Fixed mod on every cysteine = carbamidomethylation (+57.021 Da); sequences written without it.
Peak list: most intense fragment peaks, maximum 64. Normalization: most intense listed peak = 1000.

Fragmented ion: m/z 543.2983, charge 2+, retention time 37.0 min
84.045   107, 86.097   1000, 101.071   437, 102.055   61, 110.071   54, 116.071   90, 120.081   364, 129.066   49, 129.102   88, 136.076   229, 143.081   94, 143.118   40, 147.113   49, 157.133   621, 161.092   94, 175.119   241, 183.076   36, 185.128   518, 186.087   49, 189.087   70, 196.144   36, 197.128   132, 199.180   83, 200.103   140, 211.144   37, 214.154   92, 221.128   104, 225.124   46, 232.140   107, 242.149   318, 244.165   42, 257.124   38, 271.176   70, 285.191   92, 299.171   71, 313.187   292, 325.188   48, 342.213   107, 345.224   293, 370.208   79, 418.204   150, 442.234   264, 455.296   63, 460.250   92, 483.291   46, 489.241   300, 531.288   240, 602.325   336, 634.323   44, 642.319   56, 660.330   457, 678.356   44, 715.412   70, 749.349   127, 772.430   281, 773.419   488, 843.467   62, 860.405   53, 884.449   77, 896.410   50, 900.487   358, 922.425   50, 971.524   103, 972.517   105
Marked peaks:
- y(1), 175.12
- y(2), 232.14
- y(3), 345.22
- y(4), 460.25
- y(5), 531.29
- y(6), 660.33
- y(7), 773.42
- y(9), 972.52
- b(2), 185.13
- b(3), 313.19
- y(6)-H2O, 642.32
- y(8)-NH3, 884.45
- a(2), 157.13
- a(3), 285.19
- internal-AQ, 200.10
- imm(E-H2O), 84.05
- imm(L/I), 86.10
- imm(Q), 101.07
- imm(E), 102.06
Call: LAQIEADLGR, good
PTMs: none
Elemental formula: C46H80N14O16
Calculated monoisotopic mass: 1084.5877 Da
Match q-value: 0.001
Source protein: NERD domain-containing protein (FRAAL6637, Q0RBC6)
Position in protein: 300-309
Organism: Frankia alni
Residues the ladder does not order: none
Another precursor seems to contribute: LAGAGLLAGGER [z=2] - b(3) 242.15, b(5) 370.21, y(4) 418.20, b(6) 483.29, y(5) 489.24, y(6) 602.33, y(7) 715.41, y(8) 772.43, y(9) 843.47, y(10) 900.49, y(11) 971.52

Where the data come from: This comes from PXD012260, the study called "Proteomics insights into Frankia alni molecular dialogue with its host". Sample origin: Frankia alni ACN14a. Conditions of this sample: strain: ACN14a. Proteins were cut into peptides with trypsin. Data acquired on Q Exactive.